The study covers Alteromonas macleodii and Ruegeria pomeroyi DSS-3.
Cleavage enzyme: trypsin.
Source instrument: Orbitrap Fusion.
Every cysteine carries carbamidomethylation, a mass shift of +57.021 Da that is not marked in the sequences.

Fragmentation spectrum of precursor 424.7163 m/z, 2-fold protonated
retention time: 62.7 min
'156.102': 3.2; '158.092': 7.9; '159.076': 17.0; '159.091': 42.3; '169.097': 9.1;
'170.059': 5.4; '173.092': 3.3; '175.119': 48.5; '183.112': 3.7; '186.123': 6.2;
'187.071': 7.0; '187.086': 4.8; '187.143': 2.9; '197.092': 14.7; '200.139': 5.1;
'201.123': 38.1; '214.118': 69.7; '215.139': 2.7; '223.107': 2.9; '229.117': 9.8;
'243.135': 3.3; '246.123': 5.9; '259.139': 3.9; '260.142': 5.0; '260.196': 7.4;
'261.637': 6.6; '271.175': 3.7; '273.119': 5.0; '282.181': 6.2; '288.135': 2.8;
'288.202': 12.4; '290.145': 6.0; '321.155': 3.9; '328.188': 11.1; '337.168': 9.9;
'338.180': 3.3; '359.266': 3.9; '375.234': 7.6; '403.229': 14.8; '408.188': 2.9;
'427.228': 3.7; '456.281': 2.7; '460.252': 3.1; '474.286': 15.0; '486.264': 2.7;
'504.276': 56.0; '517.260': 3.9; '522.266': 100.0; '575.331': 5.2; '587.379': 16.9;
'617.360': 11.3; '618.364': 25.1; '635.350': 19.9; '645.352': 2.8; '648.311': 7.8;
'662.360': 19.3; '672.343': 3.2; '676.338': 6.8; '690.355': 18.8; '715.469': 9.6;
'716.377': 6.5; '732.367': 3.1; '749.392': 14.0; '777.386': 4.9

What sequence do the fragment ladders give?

Precursor m/z 424.7163 at 2+ works out to 847.418 Da neutral mass.

The y-ion series, read from the C-terminus, with a start of 19.018 (water plus a proton):
y1 175.119: +156.101 = R
y2 290.145: +115.026 = D
y3 403.229: +113.084 = L/I
y4 504.276: +101.047 = T
y5 690.355: +186.079 = W
y6 777.386: +87.031 = S
Final y -> MH+: 71.04 = A

Sequence matched: ASWTIDR (theoretical mass 847.419 Da). Caveat: nothing in these steps tells L from I.

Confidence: 0.99
Annotated peaks: 158.092 y1-NH3, 159.076 b2, 159.091 Imm-W, 175.119 y1, 273.119 y2-NH3, 290.145 y2, 337.168 y5-NH3^2, 403.229 y3, 486.264 y4-H2O, 504.276 y4, 672.343 y5-H2O, 690.355 y5, 777.386 y6